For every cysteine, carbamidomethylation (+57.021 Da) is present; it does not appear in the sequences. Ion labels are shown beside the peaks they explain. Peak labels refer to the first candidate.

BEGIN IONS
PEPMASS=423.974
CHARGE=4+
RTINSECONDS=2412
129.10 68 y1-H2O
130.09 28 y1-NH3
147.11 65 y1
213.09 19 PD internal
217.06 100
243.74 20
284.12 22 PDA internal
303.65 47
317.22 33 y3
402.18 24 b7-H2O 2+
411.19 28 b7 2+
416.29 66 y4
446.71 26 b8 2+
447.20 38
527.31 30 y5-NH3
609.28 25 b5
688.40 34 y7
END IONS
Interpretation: HMKPDPDALGSQVGLK
How sure: 90%
Lower-ranked matches: none close
Molecular formula: C73H121N21O23S
Calculated monoisotopic mass: 1691.8665 Da
Share of listed intensity explained: 69%
Cleavages seen: 7 of 15
Protein match: Probable bifunctional oligoribonuclease and PAP phosphatase NrnA (nrnA, Q8DTN6)
Protein positions: 22-37
Taxon: Streptococcus mutans
Order not fixed by the main ion series: H1-D5, P6-D7, G10-Q12, G14-L15

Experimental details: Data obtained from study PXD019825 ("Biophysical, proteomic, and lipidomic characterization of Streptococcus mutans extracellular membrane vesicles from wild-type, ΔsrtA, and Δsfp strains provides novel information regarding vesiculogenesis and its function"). Biological source: Streptococcus mutans serotype C. Conditions of this sample: material: cytoplasmic membrane; medium: Terleckyj defined medium; genotype: sfp deletion. The digestion used trypsin. The instrument used was Q Exactive HF.